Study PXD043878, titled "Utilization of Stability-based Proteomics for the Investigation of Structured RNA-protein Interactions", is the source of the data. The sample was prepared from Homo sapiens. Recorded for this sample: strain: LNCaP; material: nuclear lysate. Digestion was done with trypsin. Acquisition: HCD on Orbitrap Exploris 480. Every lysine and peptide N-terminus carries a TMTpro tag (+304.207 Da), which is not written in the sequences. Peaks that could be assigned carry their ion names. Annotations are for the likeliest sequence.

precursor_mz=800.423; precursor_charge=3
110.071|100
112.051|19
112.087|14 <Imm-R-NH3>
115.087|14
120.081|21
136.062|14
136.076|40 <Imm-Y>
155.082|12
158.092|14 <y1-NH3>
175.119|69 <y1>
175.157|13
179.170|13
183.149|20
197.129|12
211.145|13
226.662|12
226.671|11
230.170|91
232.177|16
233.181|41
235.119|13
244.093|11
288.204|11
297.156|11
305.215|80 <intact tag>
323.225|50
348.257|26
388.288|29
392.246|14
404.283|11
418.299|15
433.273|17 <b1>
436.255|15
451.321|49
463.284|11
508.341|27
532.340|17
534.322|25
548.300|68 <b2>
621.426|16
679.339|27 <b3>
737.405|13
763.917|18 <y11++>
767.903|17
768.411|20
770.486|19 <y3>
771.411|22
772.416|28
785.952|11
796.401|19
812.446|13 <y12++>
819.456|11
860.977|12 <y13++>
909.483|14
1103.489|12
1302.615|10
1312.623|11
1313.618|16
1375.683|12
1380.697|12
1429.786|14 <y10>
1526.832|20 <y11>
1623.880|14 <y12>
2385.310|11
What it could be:
1) QDMPPPGGYGPIDYKR: 99%
Modifications: only the fixed ones
Explained intensity: 30%
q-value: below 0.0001
Source protein: NADH dehydrogenase [ubiquinone] 1 alpha subcomplex subunit 13 (NDUFA13, Q9P0J0)
Residues: 8-23
Species: Homo sapiens
Neutral mass: 2398.247 Da